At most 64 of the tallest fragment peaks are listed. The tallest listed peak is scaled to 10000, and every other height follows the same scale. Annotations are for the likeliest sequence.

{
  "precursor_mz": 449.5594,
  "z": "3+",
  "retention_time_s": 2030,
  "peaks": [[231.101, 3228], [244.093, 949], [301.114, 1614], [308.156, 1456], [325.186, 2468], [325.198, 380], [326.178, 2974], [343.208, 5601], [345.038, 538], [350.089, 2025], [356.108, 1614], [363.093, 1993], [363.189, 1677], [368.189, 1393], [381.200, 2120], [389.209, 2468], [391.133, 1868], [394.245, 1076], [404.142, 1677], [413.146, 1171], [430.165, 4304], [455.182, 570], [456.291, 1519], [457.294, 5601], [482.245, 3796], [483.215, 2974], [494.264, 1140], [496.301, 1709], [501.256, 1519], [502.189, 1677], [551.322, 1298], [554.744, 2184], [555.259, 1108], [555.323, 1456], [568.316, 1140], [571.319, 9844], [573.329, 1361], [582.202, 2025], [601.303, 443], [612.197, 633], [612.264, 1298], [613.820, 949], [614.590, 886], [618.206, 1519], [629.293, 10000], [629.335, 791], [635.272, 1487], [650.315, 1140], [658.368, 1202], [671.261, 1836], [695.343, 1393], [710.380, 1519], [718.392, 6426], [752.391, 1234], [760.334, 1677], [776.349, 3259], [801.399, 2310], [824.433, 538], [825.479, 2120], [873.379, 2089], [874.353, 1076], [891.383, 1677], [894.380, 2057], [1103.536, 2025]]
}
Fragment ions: y3 +PAR (343.21), y4 +L (456.29), y5 +D (571.32), y6 +F (718.39), b6 (629.29), b7 +F (776.35), b8 +D (891.38), y3-H2O (325.20), y3-NH3 (326.18), b5-NH3 (483.22), b6-NH3 (612.26), b8-H2O (873.38), b8-NH3 (874.35), AGD internal (244.09), GDQ internal (301.11)
Candidates, best first:
1. KAGDQEFDLPAR: moderate, 80%
Neutral mass: 1345.656 Da

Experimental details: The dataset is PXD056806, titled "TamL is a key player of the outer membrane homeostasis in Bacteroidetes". The specimen is from Flavobacterium johnsoniae. The sample: medium: CYE medium. The proteins had been digested by trypsin. Mass spectrometer used: timsTOF Pro.